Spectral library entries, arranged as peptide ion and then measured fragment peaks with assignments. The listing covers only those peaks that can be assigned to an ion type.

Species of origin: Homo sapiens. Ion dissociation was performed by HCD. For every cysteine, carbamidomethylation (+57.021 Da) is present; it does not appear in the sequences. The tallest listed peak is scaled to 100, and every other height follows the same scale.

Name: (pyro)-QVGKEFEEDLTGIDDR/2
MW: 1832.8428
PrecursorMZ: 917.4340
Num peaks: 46
158.0924 4 y1-NH3
175.1189 54 y1
183.1128 6 a2
186.1236 93 int GK
211.1076 4 b2
240.1343 5 a3
249.1230 4 int EF-CO
250.1184 3 b3-H2O
259.1078 3 int EF-H2O
273.1193 5 y2-NH3
277.1183 4 int EF
290.1458 100 y2
297.1556 6 int GKE-H2O
315.1663 6 int GKE
378.2131 7 b4-H2O
388.1463 7 y3-NH3
396.2238 14 b4
405.1724 23 y3
462.2343 6 int GKEF
497.2713 17 a5
507.2558 45 b5-H2O
518.2570 5 y4
525.2662 80 b5
558.2502 3 y5-NH3
575.2780 37 y5
644.3393 13 a6
672.3345 21 b6
676.3254 39 y6
773.3851 3 a7
783.3674 4 b7-H2O
789.4095 54 y7
801.3771 9 b7
812.3783 4 y14^2
904.4366 34 y8
908.4224 7 prec-H2O^2
930.4216 5 b8
1015.4674 8 y9-H2O
1033.4784 46 y9
1045.4459 13 b9
1144.5105 11 y10-H2O
1162.5210 62 y10
1291.5773 5 y11-H2O
1309.5892 86 y11
1420.6228 15 y12-H2O
1438.6328 46 y12
1544.7079 6 b14
Probability: 99%

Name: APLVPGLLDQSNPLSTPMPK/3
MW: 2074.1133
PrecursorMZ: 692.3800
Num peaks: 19
129.1022 34 y1-H2O
130.0863 21 y1-NH3
141.1021 25 a2
147.1131 38 y1
169.0975 55 b2
244.1663 41 y2
268.1653 25 int PGL
282.1821 51 b3
284.1976 36 int GLL
310.2129 18 int PLV
353.2560 34 a4
381.2502 69 b4
435.7430 37 y8^2
472.2583 31 y4
496.2763 28 int PGLLD
648.4097 20 b7
660.3455 36 y6
773.4177 12 y7
870.4802 100 y8
Probability: 99%

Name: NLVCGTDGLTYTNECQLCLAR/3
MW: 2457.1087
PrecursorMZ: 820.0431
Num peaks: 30
133.0433 14 immonium C(cam)
136.0757 84 immonium Y
143.1172 12 int GL-CO
171.1125 11 int GL
175.1190 66 y1
200.1392 100 a2
213.1586 10 int LV
216.0978 15 int TN
228.1341 87 b2
237.1225 17 int TY-CO
246.1566 52 y2
260.1060 10 int VC
265.1173 13 int TY
289.0959 12 int CQ
327.2024 76 b3
345.1389 12 int TNE
359.2397 36 y3
434.1338 14 int CGTD
460.7264 10 y7^2
519.2710 87 y4
632.3540 49 y5
760.4208 34 y6
920.4443 72 y7
930.4296 14 b9
986.4557 19 y17^2
1013.4824 21 b10-H2O
1031.4724 17 b10
1049.4834 30 y8
1163.5309 40 y9
1264.5746 33 y10
Probability: 99%

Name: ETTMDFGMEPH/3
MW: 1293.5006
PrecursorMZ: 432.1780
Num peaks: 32
110.0733 19 immonium H
120.0828 100 immonium F
156.0790 51 y1
161.0763 7 int GM-CO
189.0718 3 int GM
203.1051 4 a2
205.1032 9 int TM-CO
209.0944 2 int EP-H2O
213.0903 6 b2-H2O
227.1050 2 int EP
231.1002 3 b2
233.0977 6 int TM
235.1232 37 y2-H2O
247.0775 4 int MD
253.1331 66 y2
261.0936 2 int ME
314.1392 17 b3-H2O
320.1272 1 int DFG
330.1148 2 int TMD-H2O
332.1500 5 b3
348.1274 18 int TMD
364.1668 24 y3-H2O
382.1771 11 y3
445.1805 3 b4-H2O
449.1761 1 int TTMD
513.2203 7 y4
552.2263 2 y5-H2O
560.2097 4 b5-H2O
570.2425 23 y5
578.2215 5 b5
717.3137 3 y6
832.3366 2 y7
Probability: 99%

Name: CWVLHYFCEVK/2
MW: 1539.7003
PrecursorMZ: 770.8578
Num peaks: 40
102.0552 8 immonium E
110.0714 24 immonium H
120.0807 30 immonium F
129.1021 34 y1-H2O
130.0862 29 y1-NH3
133.0430 19 a1
136.0754 12 immonium Y
147.1126 35 y1
159.0915 10 immonium W
228.1700 6 y2-H2O
246.1807 25 y2
251.1503 9 int LH
273.1335 4 int HY-CO
290.0802 8 int CE
301.1308 10 int HY
319.1219 100 a2
347.1166 83 b2
350.2171 7 int VLH
357.2131 6 y3-H2O
375.2227 4 y3
389.1466 5 int CEV
414.2138 9 int LHY
418.1886 9 a3
437.1479 7 int FCE
446.1849 54 b3
491.7261 9 y7^2
535.2534 17 y4
559.2679 5 b4
600.2071 4 int YFCE
668.3348 6 a5
682.3217 27 y5
696.3231 11 b5
762.3438 5 prec-NH3^2
845.3839 34 y6
859.3935 10 b6
982.4429 37 y7
1006.4599 8 b7
1095.5261 27 y8
1194.5968 16 y9
1295.5299 10 b9
Probability: 99%

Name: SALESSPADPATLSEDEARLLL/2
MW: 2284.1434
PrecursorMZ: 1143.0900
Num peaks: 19
159.0747 8 b2
272.1584 29 b3
284.1212 32 int PAD
371.1529 14 int SPAD
401.2004 20 b4
452.2129 7 int PADPA
488.2304 6 b5
557.2543 8 b6-H2O
575.2657 6 b6
714.4448 8 y6
855.9456 8 y16^2
856.4401 14 y16^2 M+1
1045.5453 34 y9
1158.6213 16 y10
1259.6735 8 y11
1427.7633 100 y13
1542.7828 15 y14
1710.8815 42 y16
1884.9183 7 y18
Probability: 90%